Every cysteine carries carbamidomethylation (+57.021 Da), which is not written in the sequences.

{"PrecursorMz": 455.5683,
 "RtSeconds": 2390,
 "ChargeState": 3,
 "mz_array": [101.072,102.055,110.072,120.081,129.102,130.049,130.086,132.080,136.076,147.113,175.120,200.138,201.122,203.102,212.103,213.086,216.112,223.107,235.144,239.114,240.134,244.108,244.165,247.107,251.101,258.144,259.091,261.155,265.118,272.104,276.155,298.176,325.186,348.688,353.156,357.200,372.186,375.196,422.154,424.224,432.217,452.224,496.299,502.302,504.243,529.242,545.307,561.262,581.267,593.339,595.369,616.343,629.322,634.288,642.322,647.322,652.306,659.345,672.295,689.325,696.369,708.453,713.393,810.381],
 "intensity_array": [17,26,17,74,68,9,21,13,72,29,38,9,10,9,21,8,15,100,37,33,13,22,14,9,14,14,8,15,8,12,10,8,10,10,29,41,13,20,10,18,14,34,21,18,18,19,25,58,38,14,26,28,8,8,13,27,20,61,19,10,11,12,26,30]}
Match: THNVEAPNLQNK [0.99]
Modifications: none | Molecular formula: C57H93N19O20 | Calculated monoisotopic mass: 1363.6844 Da | Precursor mass error: -1.0 ppm | Explained intensity: 35% | Cleavages seen: 9 of 11 | Protein's organism: Mus musculus | Precursor neutral mass: 1363.683 Da | Order not shown by the fragments: T1-H2, L9-Q10
Annotated peaks:
  129.10 y(1)-H2O
  357.20 y(6)²⁺
  581.27 b(5)
  452.22 b(4)
  239.11 b(2)
  353.16 b(3)
  147.11 y(1)
  616.34 y(5)
  102.06 Imm-E
  713.39 y(6)
  130.09 y(1)-NH3
  652.31 b(6)
  502.30 y(4)
  110.07 Imm-H
  101.07 Imm-Q
  261.16 y(2)
  372.19 y(3)-NH3
  696.37 y(6)-NH3
  348.69 y(6)-NH3²⁺
  325.19 int(PNL)
  634.29 b(6)-H2O

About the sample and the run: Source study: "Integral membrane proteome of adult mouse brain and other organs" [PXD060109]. The sample material stems from Mus musculus. Sample conditions: genotype: wild type; material: intestine; extract: integral membrane fraction (carbonate-extracted); time: adult. Enzyme: trypsin.